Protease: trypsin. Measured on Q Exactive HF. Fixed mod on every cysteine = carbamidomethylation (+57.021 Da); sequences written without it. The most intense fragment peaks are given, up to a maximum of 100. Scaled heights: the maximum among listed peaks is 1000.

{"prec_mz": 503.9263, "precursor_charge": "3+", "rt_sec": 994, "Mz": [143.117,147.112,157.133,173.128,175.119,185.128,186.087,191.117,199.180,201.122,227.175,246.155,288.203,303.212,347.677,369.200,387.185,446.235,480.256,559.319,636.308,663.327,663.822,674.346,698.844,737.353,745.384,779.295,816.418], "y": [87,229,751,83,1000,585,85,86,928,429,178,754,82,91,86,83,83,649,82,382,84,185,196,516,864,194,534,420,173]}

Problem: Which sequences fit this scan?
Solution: {"LAEKDHAADLAEAR": "99%"}

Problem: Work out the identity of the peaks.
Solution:
* 175.119 = y1+
* 698.844 = y13++
* 246.155 = y2+
* 157.133 = a2+
* 446.235 = y4+
* 185.128 = b2+
* 745.384 = y7+
* 674.346 = y6+
* 559.319 = y5+
* 663.327 = y12++
* 816.418 = y8+
* 347.677 = b6++